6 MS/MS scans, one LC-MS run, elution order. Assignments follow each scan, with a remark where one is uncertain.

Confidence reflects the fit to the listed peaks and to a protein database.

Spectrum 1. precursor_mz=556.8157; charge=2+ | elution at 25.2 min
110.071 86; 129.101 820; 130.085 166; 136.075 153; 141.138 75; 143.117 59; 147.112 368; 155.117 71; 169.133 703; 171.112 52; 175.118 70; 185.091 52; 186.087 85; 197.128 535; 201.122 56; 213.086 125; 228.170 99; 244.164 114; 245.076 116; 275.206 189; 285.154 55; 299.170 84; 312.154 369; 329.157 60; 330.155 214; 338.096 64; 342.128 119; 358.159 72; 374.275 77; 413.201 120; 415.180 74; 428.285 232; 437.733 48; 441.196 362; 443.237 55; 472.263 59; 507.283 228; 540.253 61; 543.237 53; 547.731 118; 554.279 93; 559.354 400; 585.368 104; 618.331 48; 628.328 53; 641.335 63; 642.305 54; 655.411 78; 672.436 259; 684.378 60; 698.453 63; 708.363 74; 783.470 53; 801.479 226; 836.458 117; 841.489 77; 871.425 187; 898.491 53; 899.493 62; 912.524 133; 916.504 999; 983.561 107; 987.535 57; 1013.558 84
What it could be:
  [+26.0157]-VADEIGQVKK 50%
Measured neutral mass: 1111.617 Da
Peak labels: 147.112 (y1 +K), 275.206 (y2 +K), 374.275 (y3 +V), 559.354 (y5 +GQ), 672.436 (y6 +I), 801.479 (y7 +E), 916.504 (y8 +D), 987.535 (y9 +A), 197.128 (b2 +[+26.0157]-VA), 312.154 (b3 +D), 441.196 (b4 +E), 554.279 (b5 +I), 129.101 (y1-H2O), 130.085 (y1-NH3), 655.411 (y6-NH3), 783.470 (y7-H2O), 898.491 (y8-H2O), 169.133 (a2), 413.201 (a4), 143.117 (int IG-CO), 171.112 (int IG), 186.087 (int GQ), 228.170 (int VK), 245.076 (int DE), 285.154 (int GQV), 299.170 (int IGQ), 358.159 (int DEI), 415.180 (int DEIG)

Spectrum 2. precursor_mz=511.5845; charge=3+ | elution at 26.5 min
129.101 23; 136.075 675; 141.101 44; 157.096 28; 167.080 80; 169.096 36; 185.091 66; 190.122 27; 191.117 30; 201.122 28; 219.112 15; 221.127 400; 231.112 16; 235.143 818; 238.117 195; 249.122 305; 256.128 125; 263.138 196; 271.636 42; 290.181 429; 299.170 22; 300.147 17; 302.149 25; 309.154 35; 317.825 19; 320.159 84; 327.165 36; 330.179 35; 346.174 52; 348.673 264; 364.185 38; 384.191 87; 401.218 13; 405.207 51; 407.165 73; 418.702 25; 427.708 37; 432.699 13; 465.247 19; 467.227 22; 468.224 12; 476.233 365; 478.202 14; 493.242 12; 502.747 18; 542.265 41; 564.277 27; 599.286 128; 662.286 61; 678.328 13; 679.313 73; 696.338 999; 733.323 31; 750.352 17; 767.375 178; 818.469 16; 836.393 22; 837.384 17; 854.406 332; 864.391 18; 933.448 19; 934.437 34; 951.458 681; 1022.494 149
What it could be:
  YVTFAPSAPGHDSR[+28.0313] 90%
Calculated monoisotopic mass: 1531.7419 Da
Precursor error: -6.7 ppm
Measured neutral mass: 1531.732 Da
Residues whose order the peaks leave open: Y1-V2, S13-R14
Peak labels: 290.181 (y2 +SR[+28.0313]), 405.207 (y3 +D), 542.265 (y4 +H), 271.636 (y4++), 599.286 (y5 +G), 300.147 (y5++), 696.338 (y6 +P), 348.673 (y6++), 767.375 (y7 +A), 384.191 (y7++), 854.406 (y8 +S), 427.708 (y8++), 951.458 (y9 +P), 476.233 (y9++), 1022.494 (y10 +A), 263.138 (b2 +YV), 364.185 (b3 +T), 678.328 (y6-H2O), 679.313 (y6-NH3), 750.352 (y7-NH3), 836.393 (y8-H2O), 837.384 (y8-NH3), 418.702 (y8-H2O++), 933.448 (y9-H2O), 934.437 (y9-NH3), 467.227 (y9-H2O++), 502.747 (y10-H2O++), 346.174 (b3-H2O), 493.242 (b4-H2O), 564.277 (b5-H2O), 235.143 (a2), 141.101 (int AP-CO), 157.096 (int PS-CO), 167.080 (int PS-H2O), 169.096 (int AP), 185.091 (int PS), 191.117 (int FA-CO), 201.122 (int VT), 219.112 (int FA), 221.127 (int TF-CO), 231.112 (int TF-H2O), 238.117 (int APS-H2O), 249.122 (int TF), 256.128 (int APS), 302.149 (int TFA-H2O), 320.159 (int TFA), 327.165 (int APSA), 407.165 (int PGHD), 136.075 (Imm-Y)

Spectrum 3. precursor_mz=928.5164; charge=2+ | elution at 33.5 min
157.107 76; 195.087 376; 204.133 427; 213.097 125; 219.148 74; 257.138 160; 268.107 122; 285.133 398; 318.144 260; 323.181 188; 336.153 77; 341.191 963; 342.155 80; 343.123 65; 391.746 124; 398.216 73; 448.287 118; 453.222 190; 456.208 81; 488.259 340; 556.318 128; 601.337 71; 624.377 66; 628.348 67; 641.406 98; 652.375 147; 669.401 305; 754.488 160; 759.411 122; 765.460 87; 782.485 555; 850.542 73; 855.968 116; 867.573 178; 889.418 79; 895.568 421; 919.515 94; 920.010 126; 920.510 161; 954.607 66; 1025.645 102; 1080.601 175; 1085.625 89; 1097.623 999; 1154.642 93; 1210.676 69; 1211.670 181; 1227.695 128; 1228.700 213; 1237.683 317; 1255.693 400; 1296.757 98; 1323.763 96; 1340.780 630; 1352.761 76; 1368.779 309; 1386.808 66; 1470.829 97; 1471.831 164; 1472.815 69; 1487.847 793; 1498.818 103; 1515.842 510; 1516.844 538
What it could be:
  RQSAILLLSDGTIFHGK 99%
Calculated monoisotopic mass: 1855.0316 Da
Precursor error: -7.2 ppm
Measured neutral mass: 1855.018 Da
Residues whose order the peaks leave open: R1-I5, S9-D10, G16-K17
Peak labels: 204.133 (y2 +GK), 341.191 (y3 +H), 488.259 (y4 +F), 601.337 (y5 +I), 759.411 (y7 +GT), 556.318 (b5), 669.401 (b6 +L), 782.485 (b7 +L), 895.568 (b8 +L), 448.287 (b8++), 1097.623 (b10 +SD), 1154.642 (b11 +G), 1255.693 (b12 +T), 628.348 (b12++), 1368.779 (b13 +I), 1515.842 (b14 +F), 323.181 (y3-H2O), 652.375 (b6-NH3), 765.460 (b7-NH3), 1080.601 (b10-NH3), 1237.683 (b12-H2O), 1498.818 (b14-NH3), 641.406 (a6), 754.488 (a7), 867.573 (a8), 1227.695 (a12), 1340.780 (a13), 1487.847 (a14), 919.515 (precursor-H2O++), 920.010 (precursor-NH3++), 195.087 (int HG), 257.138 (int FH-CO), 285.133 (int FH), 342.155 (int FHG), 398.216 (int IFH), 920.510 (precursor-NH3++ isotope), 1516.844 (b14 isotope)

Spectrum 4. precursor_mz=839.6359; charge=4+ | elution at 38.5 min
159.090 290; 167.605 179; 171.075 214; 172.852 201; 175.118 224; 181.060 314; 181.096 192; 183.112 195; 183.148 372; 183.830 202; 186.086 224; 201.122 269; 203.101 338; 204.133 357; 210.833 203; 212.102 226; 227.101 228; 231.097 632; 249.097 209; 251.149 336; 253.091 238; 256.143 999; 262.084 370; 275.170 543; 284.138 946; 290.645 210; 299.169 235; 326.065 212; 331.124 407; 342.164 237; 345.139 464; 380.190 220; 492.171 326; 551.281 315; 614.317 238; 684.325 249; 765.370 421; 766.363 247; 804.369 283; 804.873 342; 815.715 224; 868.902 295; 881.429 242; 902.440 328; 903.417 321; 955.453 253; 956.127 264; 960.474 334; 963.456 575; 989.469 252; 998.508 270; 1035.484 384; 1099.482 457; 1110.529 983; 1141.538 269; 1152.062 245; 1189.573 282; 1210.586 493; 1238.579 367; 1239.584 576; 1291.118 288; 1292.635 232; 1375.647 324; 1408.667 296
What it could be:
  SE[+14.0157]NM[+15.9949]PWYDGQTVLEHLEGLHSHDVFEAGK 35%
Measured neutral mass: 3354.514 Da
Peak labels: 204.133 (y2 +GK), 275.170 (y3 +A), 551.281 (y5 +FE), 765.370 (y7 +DV), 902.440 (y8 +H), 989.469 (y9 +S), 1152.062 (y21++), 1291.118 (y23++ +YD), 955.453 (y25+++ +PW), 231.097 (b2 +SE[+14.0157]), 345.139 (b3 +N), 492.171 (b4 +M[+15.9949]), 1408.667 (y13-NH3), 1375.647 (y24-NH3++), 203.101 (a2), 380.190 (int LEH), 159.090 (Imm-W)

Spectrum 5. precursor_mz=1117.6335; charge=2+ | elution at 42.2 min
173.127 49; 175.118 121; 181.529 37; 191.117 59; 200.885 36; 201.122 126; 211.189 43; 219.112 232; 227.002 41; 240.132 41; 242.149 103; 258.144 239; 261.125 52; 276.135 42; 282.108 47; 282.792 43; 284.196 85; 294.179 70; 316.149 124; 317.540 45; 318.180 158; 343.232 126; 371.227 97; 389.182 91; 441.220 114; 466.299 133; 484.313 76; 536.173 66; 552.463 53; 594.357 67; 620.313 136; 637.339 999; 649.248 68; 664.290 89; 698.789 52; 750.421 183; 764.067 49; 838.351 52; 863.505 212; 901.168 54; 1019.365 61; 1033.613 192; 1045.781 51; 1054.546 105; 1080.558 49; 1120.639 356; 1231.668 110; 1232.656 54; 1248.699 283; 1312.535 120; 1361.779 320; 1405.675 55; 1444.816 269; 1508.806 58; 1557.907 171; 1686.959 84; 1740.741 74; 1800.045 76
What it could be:
  TVGLLQLM[+15.9949]LQSGILIPVHER at M+1 99%
Calculated monoisotopic mass: 2232.2664 Da
Measured neutral mass: 2233.252 Da (M+1 peak)
Residues whose order the peaks leave open: T1-V2, Q6-L7, G12-I13, P16-V17, H18-E19
Peak labels: 175.118 (y1 +R), 441.220 (y3 +HE), 637.339 (y5 +PV), 750.421 (y6 +I), 863.505 (y7 +L), 1033.613 (y9 +GI), 1120.639 (y10 +S), 1248.699 (y11 +Q), 1361.779 (y12 +L), 1508.806 (y13 +M[+15.9949]), 201.122 (b2 +TV), 258.144 (b3 +G), 371.227 (b4 +L), 484.313 (b5 +L), 620.313 (y5-NH3), 1231.668 (y11-NH3), 1444.816 (y13-CH4SO), 1557.907 (y14-CH4SO), 240.132 (b3-H2O), 466.299 (b5-H2O), 594.357 (b6-H2O), 173.127 (a2), 343.232 (a4), 242.149 (int LQ), 261.125 (int LM[+15.9949]), 284.196 (int GLL), 389.182 (int QLM[+15.9949])

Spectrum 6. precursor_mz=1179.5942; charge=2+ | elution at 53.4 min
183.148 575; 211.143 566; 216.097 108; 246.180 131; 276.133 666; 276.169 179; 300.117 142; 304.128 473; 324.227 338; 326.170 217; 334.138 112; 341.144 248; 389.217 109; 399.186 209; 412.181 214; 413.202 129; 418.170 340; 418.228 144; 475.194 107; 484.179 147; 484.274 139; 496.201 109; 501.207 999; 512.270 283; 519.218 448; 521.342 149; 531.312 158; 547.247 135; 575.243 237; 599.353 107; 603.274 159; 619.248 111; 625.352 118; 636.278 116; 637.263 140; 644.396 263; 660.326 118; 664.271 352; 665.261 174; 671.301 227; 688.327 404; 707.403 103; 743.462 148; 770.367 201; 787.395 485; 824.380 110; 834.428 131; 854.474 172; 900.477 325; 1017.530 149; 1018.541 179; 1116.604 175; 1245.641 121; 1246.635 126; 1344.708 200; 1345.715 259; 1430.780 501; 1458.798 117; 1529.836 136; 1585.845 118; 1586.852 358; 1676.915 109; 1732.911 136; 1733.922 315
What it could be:
  [+26.0157]-NYNTYFVPENAYLVIIGDVK 90%
Calculated monoisotopic mass: 2357.1943 Da
Precursor error: -8.7 ppm
Measured neutral mass: 2357.174 Da
Residues whose order the peaks leave open: N1-Y2, F6-V7, P8-L13, G17-D18, V19-K20
Peak labels: 246.180 (y2 +VK), 418.228 (y4 +GD), 531.312 (y5 +I), 644.396 (y6 +I), 743.462 (y7 +V), 1430.780 (y13), 1676.915 (y15 +FV), 304.128 (b2 +[+26.0157]-NY), 418.170 (b3 +N), 519.218 (b4 +T), 501.207 (b4-H2O), 664.271 (b5-H2O), 276.133 (a2), 326.170 (int VPE), 341.144 (int PEN), 412.181 (int PENA), 575.243 (int PENAY), 688.327 (int PENAYL)

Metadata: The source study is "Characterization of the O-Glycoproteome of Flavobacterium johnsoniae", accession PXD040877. The sample originates from Flavobacterium johnsoniae UW101. Sample details: strain: UW101; material: soluble fraction; extract: SDS-PAGE gel bands, trypsin digest. The peptides come from proteins digested with trypsin. Data were collected on Orbitrap Fusion Lumos.